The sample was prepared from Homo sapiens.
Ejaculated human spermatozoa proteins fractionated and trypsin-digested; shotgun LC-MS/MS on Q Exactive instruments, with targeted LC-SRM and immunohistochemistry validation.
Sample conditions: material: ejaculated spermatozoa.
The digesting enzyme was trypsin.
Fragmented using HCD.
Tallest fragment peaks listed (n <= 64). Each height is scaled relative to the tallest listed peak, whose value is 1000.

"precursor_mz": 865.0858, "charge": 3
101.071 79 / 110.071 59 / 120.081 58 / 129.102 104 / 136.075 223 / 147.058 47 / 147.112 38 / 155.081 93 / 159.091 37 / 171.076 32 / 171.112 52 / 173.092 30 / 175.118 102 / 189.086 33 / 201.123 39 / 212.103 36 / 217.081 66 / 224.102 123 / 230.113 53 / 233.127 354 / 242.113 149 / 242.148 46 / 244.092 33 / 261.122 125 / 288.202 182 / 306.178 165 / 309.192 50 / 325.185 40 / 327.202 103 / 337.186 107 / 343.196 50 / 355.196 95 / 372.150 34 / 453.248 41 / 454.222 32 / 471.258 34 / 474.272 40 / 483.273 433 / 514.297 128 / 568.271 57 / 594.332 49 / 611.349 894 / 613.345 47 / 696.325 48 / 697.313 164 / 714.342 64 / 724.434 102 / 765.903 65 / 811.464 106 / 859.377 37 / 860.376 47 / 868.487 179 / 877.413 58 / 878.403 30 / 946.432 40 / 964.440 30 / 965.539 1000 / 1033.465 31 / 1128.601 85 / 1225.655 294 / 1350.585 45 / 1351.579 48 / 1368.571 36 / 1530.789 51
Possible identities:
1. QTLQNEYSSTDTPYPGSLPPELR - confident, 99%
Chemical formula: C113H173N29O41
Calculated monoisotopic mass: 2592.2344 Da
Precursor error: +0.5 ppm
Backbone bonds with an ion: 15 of 22
Neutral mass: 2592.236 Da
Fragment ions: 175.118 y1, 288.202 y2, 514.297 y4, 611.349 y5, 306.178 y5²⁺, 724.434 y6, 811.464 y7, 868.487 y8, 965.539 y9, 483.273 y9²⁺, 1128.601 y10, 1225.655 y11, 230.113 b2, 343.196 b3, 471.258 b4, 714.342 b6, 964.440 b8, 474.272 y9-H2O²⁺, 212.103 b2-H2O, 325.185 b3-H2O, 453.248 b4-H2O, 568.271 b5-NH3, 696.325 b6-H2O, 697.313 b6-NH3, 860.376 b7-NH3, 946.432 b8-H2O, 1033.465 b9-H2O, 1350.585 b12-H2O, 101.071 a1, 155.081 int PG, 171.076 int ST-H2O, 189.086 int ST, 201.123 int SL, 217.081 int TD, 224.102 int PGS-H2O, 233.127 int PY-CO, 242.113 int PGS, 242.148 int LQ, 244.092 int NE, 261.122 int PY, 355.196 int PGSL, 372.150 int QNE, 136.075 immonium Y, 1351.579 b12-H2O 13C